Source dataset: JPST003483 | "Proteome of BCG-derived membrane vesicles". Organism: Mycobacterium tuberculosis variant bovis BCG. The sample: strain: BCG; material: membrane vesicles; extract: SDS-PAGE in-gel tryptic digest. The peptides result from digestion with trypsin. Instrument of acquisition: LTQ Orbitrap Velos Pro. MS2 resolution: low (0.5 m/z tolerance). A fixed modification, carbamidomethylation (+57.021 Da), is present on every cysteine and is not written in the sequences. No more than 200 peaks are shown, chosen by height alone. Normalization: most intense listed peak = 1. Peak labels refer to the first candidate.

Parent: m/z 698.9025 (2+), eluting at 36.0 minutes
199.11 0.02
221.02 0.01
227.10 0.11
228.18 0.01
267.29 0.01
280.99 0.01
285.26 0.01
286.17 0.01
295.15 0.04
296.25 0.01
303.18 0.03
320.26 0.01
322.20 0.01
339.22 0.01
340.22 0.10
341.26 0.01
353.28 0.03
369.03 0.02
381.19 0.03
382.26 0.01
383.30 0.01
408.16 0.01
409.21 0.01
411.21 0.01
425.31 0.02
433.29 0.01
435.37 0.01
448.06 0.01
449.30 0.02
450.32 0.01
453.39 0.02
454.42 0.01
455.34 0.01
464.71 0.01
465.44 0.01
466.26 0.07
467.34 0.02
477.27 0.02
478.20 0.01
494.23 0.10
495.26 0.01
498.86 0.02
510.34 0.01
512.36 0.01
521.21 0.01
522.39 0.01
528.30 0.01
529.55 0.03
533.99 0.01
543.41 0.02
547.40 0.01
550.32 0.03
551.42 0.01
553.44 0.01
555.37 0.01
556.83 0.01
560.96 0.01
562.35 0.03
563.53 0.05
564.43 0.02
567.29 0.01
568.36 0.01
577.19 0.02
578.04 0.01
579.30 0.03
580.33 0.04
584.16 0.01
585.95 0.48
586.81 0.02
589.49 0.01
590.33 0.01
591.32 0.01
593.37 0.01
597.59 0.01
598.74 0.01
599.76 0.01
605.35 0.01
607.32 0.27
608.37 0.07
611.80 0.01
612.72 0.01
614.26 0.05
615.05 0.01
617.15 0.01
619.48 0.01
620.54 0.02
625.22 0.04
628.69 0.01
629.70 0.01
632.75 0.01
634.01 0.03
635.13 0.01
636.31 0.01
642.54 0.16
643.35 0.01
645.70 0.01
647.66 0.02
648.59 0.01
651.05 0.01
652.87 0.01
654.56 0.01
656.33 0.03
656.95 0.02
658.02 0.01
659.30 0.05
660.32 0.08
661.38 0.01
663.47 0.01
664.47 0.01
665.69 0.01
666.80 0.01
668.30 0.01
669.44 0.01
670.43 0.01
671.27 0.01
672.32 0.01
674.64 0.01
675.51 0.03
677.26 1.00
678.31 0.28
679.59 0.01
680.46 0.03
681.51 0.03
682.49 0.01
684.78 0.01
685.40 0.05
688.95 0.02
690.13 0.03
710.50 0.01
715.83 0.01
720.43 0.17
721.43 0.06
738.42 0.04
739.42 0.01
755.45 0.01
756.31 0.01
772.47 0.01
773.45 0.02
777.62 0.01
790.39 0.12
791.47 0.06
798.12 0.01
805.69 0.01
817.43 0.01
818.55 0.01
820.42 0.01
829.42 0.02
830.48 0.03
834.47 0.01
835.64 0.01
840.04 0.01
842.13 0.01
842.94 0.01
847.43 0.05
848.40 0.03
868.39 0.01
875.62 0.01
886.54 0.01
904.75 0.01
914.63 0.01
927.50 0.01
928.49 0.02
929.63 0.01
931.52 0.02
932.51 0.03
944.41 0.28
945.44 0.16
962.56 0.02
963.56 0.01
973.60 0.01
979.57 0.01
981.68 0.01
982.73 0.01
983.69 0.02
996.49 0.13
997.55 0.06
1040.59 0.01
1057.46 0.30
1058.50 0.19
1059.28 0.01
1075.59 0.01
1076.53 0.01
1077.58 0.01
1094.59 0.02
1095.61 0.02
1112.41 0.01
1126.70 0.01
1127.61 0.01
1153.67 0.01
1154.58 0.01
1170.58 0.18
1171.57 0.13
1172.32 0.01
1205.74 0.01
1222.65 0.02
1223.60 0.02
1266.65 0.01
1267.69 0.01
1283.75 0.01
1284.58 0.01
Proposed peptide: unidentified